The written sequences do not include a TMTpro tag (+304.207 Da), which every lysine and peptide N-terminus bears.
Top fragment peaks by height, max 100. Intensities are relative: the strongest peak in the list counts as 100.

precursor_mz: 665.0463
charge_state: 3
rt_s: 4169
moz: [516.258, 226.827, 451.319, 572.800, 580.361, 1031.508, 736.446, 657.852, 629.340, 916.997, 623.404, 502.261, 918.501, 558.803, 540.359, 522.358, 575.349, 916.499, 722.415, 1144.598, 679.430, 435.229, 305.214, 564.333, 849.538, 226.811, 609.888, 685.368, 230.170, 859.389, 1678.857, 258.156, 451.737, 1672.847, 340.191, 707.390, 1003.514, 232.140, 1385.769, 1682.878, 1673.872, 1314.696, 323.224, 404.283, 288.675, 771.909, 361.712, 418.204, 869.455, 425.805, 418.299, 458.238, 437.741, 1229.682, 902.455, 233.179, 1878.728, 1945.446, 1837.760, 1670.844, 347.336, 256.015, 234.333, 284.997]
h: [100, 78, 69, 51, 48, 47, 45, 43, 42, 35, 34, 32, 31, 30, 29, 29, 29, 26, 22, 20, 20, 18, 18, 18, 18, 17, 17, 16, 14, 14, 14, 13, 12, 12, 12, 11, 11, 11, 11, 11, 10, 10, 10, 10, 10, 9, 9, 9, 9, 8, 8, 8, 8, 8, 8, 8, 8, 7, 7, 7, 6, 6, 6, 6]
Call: RDYYEILGVEK (99%)
Modified residues: only the fixed ones
Elemental formula: C79[13C]14H147N17[15N]4O26
Monoisotopic mass: 1992.1177 Da
Precursor error: -0.3 ppm
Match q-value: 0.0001
Protein match: Chaperone protein DnaJ (dnaJ, Q6MNG0)
Protein positions: 5-15
Residues whose order the peaks leave open: R1-D2
Annotated peaks:
- b2^2, 288.675
- intact tag, 305.214
- y1, 451.319
- b4^2, 451.737
- b5^2, 516.258
- b6^2, 572.800
- y2, 580.361
- b7^2, 629.340
- b8^2, 657.852
- y3, 679.430
- b9^2, 707.390
- y4, 736.446
- b10^2, 771.909
- y5, 849.538
- a5, 1003.514
- b5, 1031.508
- b6, 1144.598
- b8, 1314.696

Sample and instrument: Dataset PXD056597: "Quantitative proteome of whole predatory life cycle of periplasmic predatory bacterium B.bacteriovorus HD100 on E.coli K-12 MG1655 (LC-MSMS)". The sample was obtained from Bdellovibrio bacteriovorus HD100. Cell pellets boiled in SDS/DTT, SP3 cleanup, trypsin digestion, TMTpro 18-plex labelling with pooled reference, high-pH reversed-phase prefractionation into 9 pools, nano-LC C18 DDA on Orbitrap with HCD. Sample details: strain: HD100 and K-12 MG1655; material: cell pellet; genotype: wild type; medium: Ca/HEPES buffer. Digested with trypsin. Data acquired on Orbitrap Fusion Lumos.